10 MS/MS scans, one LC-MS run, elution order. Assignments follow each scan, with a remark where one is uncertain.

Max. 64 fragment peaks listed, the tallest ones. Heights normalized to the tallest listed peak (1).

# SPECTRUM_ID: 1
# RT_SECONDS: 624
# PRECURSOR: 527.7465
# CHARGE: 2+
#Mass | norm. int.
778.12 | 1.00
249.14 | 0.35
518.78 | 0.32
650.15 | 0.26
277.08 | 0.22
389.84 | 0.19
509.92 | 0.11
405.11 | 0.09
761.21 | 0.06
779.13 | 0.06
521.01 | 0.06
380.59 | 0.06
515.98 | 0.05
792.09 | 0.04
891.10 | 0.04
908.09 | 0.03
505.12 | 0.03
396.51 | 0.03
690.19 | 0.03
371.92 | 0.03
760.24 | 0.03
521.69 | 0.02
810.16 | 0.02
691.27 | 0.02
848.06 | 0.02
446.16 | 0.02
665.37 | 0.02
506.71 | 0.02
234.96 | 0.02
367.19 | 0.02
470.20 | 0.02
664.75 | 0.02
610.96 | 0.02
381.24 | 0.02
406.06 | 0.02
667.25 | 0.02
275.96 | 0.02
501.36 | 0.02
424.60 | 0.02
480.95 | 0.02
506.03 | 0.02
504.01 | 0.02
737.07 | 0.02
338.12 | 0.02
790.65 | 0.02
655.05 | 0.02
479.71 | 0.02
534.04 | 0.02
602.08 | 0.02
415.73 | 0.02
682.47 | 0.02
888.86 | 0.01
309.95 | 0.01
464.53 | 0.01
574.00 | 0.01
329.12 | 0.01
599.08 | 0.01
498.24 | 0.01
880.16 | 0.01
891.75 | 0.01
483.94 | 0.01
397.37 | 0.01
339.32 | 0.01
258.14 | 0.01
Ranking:
- YLQEMNEK 95%
Peak labels:
mz,ion
249.14,a2
277.08,b2
371.92,y3-H2O
389.84,y3 or y6^2
405.11,b3
406.06,b3 13C
446.16,y7^2
515.98,b4-H2O
518.78,parent-H2O^2
521.01,y4
650.15,y5
760.24,y6-H2O
778.12,y6
908.09,b7

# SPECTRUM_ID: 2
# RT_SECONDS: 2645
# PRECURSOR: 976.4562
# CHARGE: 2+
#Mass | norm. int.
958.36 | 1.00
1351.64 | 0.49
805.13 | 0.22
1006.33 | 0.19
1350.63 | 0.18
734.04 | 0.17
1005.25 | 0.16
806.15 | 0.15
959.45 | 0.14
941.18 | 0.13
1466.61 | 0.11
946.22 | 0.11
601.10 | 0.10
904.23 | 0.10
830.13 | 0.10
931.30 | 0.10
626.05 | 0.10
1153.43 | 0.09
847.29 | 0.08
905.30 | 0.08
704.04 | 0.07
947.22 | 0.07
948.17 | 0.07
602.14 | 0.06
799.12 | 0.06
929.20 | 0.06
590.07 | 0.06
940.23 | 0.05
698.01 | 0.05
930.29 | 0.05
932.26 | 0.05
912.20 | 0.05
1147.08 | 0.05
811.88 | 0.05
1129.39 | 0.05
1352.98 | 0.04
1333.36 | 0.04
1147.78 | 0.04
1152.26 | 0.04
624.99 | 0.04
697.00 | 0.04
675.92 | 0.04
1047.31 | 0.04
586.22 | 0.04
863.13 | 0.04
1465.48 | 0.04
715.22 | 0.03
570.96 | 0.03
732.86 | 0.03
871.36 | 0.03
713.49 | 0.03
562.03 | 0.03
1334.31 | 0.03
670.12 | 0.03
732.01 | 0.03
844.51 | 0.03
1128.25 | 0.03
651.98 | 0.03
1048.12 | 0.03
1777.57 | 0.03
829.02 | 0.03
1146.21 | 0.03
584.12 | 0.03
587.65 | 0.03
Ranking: not identified

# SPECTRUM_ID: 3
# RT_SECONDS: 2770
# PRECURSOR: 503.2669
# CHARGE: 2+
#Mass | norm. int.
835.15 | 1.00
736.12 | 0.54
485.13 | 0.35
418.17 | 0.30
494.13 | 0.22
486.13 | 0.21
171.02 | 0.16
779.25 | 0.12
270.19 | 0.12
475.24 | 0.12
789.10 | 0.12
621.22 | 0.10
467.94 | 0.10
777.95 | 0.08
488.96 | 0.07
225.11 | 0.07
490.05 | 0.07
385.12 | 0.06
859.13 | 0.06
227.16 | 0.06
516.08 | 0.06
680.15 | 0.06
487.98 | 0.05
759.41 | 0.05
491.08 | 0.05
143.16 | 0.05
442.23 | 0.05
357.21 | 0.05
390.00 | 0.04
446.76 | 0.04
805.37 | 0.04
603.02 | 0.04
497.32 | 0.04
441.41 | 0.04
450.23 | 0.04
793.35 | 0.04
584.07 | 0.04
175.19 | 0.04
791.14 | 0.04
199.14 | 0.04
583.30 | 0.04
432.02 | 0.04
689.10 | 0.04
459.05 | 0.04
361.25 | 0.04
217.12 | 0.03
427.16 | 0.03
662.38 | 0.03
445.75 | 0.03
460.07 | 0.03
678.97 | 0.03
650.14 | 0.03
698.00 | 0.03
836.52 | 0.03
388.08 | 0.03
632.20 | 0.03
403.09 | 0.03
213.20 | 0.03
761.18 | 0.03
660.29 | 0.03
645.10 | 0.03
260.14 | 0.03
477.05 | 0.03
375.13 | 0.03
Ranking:
- GIVDMETLK 98%
Peak labels:
mz,ion
171.02,b2
260.14,y2
270.19,b3
361.25,y3
385.12,b4
418.17,y7^2
475.24,y8^2
494.13,parent-H2O^2
516.08,b5
621.22,y5
645.10,b6
736.12,y6
835.15,y7
859.13,b8

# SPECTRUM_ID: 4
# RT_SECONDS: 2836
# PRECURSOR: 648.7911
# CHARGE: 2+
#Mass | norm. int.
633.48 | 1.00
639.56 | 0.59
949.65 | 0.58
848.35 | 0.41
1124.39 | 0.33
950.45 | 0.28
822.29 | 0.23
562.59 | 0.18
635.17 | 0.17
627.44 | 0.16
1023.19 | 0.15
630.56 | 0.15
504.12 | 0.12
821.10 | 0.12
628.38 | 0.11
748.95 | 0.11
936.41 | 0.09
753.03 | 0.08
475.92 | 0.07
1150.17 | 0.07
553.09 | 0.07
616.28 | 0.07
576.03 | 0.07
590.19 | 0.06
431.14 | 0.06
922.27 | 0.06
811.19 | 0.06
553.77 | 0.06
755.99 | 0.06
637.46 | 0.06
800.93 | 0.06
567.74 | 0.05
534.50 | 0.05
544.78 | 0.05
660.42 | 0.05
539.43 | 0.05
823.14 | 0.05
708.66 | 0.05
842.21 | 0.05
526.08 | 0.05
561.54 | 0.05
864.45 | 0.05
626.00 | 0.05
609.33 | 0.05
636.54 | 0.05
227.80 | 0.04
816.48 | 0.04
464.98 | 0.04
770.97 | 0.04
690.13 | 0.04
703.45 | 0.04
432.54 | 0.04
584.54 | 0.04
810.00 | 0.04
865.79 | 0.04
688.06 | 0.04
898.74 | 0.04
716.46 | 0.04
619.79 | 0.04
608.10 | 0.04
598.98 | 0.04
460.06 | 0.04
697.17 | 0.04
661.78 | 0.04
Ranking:
- TATSDWMDIEK 80%
Peak labels:
mz,ion
475.92,b5
504.12,y4
562.59,y9^2
635.17,y5
639.56,parent-H2O^2
821.10,y6
936.41,y7
1023.19,y8
1124.39,y9
1150.17,b10

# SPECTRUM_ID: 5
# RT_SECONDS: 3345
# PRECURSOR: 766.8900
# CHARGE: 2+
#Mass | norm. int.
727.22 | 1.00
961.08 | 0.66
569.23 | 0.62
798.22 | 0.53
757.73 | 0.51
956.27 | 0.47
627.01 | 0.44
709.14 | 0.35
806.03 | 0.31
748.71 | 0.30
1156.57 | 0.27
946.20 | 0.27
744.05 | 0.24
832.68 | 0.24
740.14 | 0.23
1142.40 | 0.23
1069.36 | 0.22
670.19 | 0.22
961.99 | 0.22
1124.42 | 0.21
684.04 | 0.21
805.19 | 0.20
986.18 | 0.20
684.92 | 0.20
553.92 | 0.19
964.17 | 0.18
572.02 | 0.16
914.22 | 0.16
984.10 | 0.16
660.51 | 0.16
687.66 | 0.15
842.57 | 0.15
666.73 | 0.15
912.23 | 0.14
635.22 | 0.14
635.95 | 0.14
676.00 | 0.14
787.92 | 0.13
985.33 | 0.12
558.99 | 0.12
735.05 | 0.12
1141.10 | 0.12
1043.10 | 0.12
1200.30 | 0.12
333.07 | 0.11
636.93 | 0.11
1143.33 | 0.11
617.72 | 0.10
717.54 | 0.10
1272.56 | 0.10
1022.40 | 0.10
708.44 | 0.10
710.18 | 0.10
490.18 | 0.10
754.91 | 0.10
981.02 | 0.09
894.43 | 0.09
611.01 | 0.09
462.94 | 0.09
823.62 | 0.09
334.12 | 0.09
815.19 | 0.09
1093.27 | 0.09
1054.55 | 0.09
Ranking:
- YASSYYAGTPALIR 90%
Peak labels:
mz,ion
553.92,b5-H2O or y10-H2O^2
569.23,y5
572.02,b5
670.19,y6
727.22,y7
735.05,b6
757.73,parent-H2O^2
798.22,y8
806.03,b7
946.20,b9-H2O
961.08,y9
961.99,y9 13C
964.17,b9
1124.42,y10

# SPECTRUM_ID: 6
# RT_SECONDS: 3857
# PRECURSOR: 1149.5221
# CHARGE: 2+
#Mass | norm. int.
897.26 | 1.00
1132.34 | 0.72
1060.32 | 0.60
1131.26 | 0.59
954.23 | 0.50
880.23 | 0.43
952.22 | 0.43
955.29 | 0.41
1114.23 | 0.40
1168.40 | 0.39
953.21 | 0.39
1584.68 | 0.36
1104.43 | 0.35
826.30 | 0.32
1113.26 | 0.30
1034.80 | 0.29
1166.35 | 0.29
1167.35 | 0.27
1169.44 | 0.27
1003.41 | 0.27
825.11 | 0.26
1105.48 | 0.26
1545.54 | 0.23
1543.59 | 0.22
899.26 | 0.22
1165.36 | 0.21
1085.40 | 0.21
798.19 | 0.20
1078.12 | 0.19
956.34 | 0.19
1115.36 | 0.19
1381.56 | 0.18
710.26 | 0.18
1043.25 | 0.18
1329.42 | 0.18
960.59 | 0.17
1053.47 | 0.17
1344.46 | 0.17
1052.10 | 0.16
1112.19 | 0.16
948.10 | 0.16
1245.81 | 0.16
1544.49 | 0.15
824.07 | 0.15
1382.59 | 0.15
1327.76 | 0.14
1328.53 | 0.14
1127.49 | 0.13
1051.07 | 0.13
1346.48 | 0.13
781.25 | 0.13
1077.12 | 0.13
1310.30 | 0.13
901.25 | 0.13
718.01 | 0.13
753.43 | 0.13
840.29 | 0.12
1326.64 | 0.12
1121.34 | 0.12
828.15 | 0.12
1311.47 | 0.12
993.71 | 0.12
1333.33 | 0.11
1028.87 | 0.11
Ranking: no peptide assigned

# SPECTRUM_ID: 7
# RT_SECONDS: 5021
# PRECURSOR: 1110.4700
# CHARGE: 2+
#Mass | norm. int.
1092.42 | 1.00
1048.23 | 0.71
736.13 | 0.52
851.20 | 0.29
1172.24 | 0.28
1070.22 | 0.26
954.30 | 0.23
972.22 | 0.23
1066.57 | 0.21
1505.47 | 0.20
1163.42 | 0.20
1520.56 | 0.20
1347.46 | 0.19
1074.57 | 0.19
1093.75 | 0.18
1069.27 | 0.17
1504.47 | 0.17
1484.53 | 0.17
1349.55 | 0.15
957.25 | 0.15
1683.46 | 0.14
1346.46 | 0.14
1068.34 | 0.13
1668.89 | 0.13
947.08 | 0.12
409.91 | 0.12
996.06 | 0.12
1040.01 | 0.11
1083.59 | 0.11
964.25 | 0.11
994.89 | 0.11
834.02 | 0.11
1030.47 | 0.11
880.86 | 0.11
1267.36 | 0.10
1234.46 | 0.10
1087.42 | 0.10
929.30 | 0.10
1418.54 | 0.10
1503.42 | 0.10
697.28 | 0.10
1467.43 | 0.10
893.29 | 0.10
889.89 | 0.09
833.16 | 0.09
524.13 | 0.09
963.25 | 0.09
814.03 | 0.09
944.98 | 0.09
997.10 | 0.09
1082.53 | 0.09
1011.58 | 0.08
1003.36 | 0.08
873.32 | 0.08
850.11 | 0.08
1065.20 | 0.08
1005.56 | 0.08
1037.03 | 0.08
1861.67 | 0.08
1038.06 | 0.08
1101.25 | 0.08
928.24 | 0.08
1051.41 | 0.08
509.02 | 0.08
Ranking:
- YEMIYGNDADPTNPDAFMR 99%
Peak labels:
mz,ion
509.02,a4
524.13,y4
736.13,y6
833.16,y7-NH3 or y15-H2O^2
850.11,y7
964.25,y17^2
1048.23,y9
1101.25,parent-H2O^2
1163.42,y10
1172.24,b10
1234.46,y11
1349.55,y12
1467.43,b13-NH3
1484.53,b13
1503.42,y14-NH3
1520.56,y14
1683.46,y15

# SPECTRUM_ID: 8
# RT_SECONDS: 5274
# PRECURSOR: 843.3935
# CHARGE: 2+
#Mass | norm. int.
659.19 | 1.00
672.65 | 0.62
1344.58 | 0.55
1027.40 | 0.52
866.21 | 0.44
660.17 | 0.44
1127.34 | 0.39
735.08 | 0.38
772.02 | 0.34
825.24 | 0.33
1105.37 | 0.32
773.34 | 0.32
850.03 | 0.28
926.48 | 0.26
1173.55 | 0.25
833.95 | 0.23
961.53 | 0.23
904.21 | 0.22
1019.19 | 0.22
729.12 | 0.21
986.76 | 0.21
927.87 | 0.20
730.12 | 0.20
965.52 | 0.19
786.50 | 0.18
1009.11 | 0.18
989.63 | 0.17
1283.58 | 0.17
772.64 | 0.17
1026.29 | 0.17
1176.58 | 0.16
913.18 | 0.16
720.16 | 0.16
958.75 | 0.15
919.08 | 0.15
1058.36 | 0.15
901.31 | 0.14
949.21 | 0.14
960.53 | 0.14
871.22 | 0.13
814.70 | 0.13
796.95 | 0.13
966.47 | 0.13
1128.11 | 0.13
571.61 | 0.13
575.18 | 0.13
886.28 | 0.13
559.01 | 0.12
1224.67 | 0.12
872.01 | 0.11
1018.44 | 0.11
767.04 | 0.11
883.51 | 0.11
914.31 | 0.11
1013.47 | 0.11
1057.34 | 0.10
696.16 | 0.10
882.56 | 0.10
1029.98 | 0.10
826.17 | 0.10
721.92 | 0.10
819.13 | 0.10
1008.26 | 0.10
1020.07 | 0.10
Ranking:
- DTWGVNYFQIEGEK 85%
Peak labels:
mz,ion
575.18,y5
1013.47,y8
1127.34,y9
1224.67,b10
1283.58,y11

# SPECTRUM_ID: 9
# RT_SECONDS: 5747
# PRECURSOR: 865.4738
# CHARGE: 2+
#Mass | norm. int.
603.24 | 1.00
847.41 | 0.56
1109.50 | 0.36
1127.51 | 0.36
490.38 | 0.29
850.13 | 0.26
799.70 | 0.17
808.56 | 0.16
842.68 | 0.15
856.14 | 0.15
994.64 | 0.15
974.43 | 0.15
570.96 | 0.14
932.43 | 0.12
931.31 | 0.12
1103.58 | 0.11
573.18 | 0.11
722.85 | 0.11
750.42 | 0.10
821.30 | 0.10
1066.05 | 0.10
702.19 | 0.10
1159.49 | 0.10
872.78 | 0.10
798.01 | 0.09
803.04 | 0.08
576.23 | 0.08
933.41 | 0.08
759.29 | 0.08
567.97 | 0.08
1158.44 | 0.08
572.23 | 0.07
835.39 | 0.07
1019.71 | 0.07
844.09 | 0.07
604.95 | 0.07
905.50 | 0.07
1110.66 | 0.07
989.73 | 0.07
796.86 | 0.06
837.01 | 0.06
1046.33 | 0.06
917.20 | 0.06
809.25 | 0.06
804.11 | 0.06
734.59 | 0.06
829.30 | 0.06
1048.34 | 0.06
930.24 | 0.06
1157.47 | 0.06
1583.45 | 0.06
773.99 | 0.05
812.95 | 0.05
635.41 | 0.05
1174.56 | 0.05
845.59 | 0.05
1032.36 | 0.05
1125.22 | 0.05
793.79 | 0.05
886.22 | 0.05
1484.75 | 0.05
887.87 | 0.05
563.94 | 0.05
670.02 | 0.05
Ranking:
- VLELTAEGNTVPFIAR 95%
Peak labels:
mz,ion
603.24,y5
702.19,y6
750.42,y14-H2O^2
759.29,y14^2
856.14,parent-H2O^2
974.43,y9
1103.58,y10
1109.50,b11-H2O
1110.66,b11-H2O 13C
1127.51,b11
1157.47,y11-NH3
1174.56,y11
1484.75,b14

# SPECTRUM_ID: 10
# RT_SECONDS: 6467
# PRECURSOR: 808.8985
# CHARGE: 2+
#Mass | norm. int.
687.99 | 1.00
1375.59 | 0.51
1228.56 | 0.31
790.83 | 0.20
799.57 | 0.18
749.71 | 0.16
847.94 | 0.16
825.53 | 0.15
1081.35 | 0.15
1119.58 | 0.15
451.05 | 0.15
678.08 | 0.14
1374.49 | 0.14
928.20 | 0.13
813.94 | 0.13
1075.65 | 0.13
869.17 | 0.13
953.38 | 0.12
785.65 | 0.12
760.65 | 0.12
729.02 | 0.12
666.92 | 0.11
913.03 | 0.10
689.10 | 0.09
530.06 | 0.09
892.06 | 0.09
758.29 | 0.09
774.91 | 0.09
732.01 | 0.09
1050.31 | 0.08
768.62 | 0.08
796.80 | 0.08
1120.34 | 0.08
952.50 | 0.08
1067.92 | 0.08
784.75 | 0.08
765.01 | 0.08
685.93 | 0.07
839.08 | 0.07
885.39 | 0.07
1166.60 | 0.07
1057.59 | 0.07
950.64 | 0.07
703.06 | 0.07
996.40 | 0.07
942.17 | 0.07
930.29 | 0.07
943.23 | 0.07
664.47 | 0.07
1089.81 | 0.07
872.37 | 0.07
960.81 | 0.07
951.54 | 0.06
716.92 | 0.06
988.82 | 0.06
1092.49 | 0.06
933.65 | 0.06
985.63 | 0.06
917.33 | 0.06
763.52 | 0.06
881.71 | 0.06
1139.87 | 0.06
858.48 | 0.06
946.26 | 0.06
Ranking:
- TGMVFQQFNLFER 95%
Peak labels:
mz,ion
451.05,y3
678.08,y5
758.29,y12^2
825.53,y6
953.38,y7
1081.35,y8
1166.60,b10
1228.56,y9

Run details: Peptides were generated by digestion with trypsin. Instrument: Orbitrap Fusion Lumos; fragmentation: CID. Fragment m/z values are accurate only to about 0.5.